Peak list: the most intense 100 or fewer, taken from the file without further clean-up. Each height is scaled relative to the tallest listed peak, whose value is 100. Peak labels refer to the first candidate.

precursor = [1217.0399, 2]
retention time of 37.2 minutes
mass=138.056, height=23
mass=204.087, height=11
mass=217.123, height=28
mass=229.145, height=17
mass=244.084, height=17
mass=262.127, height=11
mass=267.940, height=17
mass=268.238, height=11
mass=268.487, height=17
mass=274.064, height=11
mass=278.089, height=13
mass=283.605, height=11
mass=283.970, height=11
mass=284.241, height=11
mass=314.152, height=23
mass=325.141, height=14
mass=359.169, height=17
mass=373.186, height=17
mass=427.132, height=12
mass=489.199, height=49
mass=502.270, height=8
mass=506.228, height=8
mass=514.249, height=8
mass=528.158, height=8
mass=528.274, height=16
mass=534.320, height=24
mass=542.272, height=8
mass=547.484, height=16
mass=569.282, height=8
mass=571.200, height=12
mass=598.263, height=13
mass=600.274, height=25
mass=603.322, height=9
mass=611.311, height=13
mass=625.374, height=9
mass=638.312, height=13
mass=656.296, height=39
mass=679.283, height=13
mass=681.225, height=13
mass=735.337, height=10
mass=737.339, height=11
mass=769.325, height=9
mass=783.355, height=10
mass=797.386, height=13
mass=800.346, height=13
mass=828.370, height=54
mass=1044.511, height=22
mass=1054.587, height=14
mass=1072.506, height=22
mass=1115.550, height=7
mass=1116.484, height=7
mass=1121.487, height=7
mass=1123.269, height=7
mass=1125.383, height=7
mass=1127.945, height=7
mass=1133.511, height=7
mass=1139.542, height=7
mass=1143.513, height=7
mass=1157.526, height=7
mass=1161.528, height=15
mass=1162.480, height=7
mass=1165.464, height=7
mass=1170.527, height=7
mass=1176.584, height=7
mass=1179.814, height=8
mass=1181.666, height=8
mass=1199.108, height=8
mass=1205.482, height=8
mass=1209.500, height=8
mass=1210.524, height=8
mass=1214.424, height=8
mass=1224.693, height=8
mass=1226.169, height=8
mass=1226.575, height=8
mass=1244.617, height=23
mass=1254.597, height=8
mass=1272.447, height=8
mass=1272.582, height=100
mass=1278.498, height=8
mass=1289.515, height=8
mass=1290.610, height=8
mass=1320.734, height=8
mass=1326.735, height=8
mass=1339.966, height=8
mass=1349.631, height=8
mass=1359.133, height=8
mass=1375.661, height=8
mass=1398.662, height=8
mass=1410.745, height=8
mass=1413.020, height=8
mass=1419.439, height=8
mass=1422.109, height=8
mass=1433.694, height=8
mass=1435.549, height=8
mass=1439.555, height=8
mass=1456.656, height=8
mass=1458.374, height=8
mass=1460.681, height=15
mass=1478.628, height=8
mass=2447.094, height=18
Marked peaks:
244.08 → y2-H2O
359.17 → int SRD
373.19 → int PFQ
489.20 → y4-NH3
506.23 → y4
542.27 → int PFAEP
600.27 → b5
656.30 → int PSELDN
828.37 → b8
1072.51 → b10
1143.51 → b11
1161.53 → y10
1254.60 → b12-H2O
1272.58 → b12
1290.61 → y11
1456.66 → b14
Peptide call: [+42.0106]-AQSRDGGNPFAEPSELDNPFQD, 0.90
Modified residues: acetylation on the N-terminus
Precursor error: +5.6 ppm
Share of listed intensity explained: 31%
Bonds covered: 7 of 21
Protein: Secretory carrier-associated membrane protein 3 (SCAMP3, O14828)
Organism: Homo sapiens
Order taken from the database: A1-D5, G6-N8, P9-F10, P13-S14, E15-N18, P19-D22

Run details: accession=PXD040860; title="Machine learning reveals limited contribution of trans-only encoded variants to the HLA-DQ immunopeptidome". The sample under study is from Homo sapiens. HLA-DQ-bound peptides were purified with an HLA-DQ-specific antibody from 16 HLA-homozygous B lymphoblastoid cell lines covering 14 frequent HLA-DQ molecules. The data were used to train and evaluate a peptide presentation predictor and to test whether trans-only HLA-DQ alpha/beta variants contribute to the HLA-DQ immunopeptidome. Each cell line's eluate was fractionated by reversed-phase HPLC, and each fraction was run separately. The sample: run type: fraction series; strain: IHW09063; material: HLA-homozygous B lymphoblastoid cells; medium: RPMI with 15% fetal bovine serum and sodium pyruvate; extract: HLA-DQ-bound peptides (SPVL3 antibody affinity eluate); fraction: RP-HPLC fraction 24. Was there a digestion step? No, the peptides were measured without protease treatment. The mass spectrometer used for acquisition was TripleTOF 5600.